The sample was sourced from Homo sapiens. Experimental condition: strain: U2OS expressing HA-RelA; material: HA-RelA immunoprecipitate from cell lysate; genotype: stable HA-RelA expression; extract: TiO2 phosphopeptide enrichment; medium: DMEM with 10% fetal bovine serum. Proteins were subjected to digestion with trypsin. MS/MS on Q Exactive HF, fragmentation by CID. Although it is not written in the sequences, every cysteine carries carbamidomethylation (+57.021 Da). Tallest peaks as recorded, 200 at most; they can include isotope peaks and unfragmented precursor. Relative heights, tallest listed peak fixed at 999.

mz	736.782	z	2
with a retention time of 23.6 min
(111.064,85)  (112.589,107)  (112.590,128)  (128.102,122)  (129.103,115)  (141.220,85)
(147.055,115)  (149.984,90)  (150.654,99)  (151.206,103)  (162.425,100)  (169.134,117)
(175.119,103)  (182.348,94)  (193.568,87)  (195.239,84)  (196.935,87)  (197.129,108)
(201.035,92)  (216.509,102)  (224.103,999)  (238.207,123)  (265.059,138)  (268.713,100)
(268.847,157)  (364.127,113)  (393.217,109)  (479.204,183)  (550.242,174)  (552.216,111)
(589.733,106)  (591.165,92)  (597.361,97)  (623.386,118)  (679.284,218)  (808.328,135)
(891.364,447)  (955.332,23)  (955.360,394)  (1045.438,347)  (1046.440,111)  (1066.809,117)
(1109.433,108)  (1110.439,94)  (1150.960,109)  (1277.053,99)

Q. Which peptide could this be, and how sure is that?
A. VPS[+79.9663]PGM[+15.9949]EEAGCSR, probability 0.98

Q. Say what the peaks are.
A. y8-CH4SO+ at 891.364 | y8+ at 955.360 | y10-CH4SO+ at 1045.438 | y6+ at 679.284 | y4+ at 479.204 | y5+ at 550.242 | y7+ at 808.328 | a2+ at 169.134 | b3+ at 364.127 | y10-CH4SO+ isotope at 1046.440 | b2+ at 197.129 | y10+ at 1109.433 | y11-H3PO4++ at 589.733 | y1+ at 175.119 | y10+ isotope at 1110.439

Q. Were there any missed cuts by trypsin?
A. No missed sites.

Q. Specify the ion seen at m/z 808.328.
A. The peak at m/z 808.328 belongs to y7+, i.e. the last 7 residues (EEAGCSR), charge 1+.

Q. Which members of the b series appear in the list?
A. b2 and b3.